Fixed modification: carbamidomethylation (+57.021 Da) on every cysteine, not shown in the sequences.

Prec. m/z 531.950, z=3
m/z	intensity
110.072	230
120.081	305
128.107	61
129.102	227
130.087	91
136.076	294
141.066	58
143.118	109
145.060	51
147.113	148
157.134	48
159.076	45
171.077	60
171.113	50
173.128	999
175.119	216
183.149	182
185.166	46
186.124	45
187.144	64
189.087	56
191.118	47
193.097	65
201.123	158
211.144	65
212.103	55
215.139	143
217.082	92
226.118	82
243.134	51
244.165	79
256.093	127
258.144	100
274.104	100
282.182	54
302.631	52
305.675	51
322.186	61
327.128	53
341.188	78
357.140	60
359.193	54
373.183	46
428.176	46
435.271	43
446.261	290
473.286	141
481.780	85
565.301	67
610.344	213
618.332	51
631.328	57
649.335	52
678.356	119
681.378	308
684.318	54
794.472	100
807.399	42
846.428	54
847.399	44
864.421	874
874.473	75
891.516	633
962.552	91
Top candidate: SGITDGTAPIAHALNR
Chance of being right: 99%
Chemical formula: C67H112N22O23
Calculated mass: 1592.8271 Da
Explained intensity: 33%
Bonds covered: 9 of 15
Taxon: Echinococcus multilocularis
Measured neutral mass: 1592.828 Da
Ions assigned:
110.072	230	Imm-H
120.081	305	unassigned
128.107	61	unassigned
129.102	227	unassigned
130.087	91	unassigned
136.076	294	unassigned
141.066	58	unassigned
143.118	109	unassigned
145.060	51	b2
147.113	148	unassigned
157.134	48	unassigned
159.076	45	unassigned
171.077	60	unassigned
171.113	50	unassigned
173.128	999	unassigned
175.119	216	y1
183.149	182	unassigned
185.166	46	unassigned
186.124	45	unassigned
187.144	64	unassigned
189.087	56	unassigned
191.118	47	unassigned
193.097	65	unassigned
201.123	158	unassigned
211.144	65	unassigned
212.103	55	unassigned
215.139	143	unassigned
217.082	92	unassigned
226.118	82	unassigned
243.134	51	unassigned
244.165	79	unassigned
256.093	127	internal TDG-H2O
258.144	100	b3
274.104	100	internal TDG
282.182	54	internal API
302.631	52	unassigned
305.675	51	y5^2
322.186	61	unassigned
327.128	53	unassigned
341.188	78	unassigned
357.140	60	unassigned
359.193	54	b4
373.183	46	unassigned
428.176	46	unassigned
435.271	43	unassigned
446.261	290	y8^2
473.286	141	y4
481.780	85	y9^2
565.301	67	unassigned
610.344	213	y5
618.332	51	y12^2
631.328	57	unassigned
649.335	52	unassigned
678.356	119	unassigned
681.378	308	y6
684.318	54	unassigned
794.472	100	unassigned
807.399	42	unassigned
846.428	54	unassigned
847.399	44	unassigned
864.421	874	unassigned
874.473	75	unassigned
891.516	633	y8
962.552	91	y9
Another precursor seems to contribute: SIGENELFR (2+, m/z 532.77): b2 201.123, y2 322.186, y3 435.271, y5 678.356, y6 807.399, y7 864.421

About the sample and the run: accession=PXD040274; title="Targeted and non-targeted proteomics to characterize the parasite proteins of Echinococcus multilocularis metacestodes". In terms of species, the sample is from Echinococcus multilocularis. Sample conditions: material: metacestode vesicle tissue; method: nanoLC C18, Q Exactive, data-dependent label-free. Protein cleavage by trypsin. Fragmented using HCD.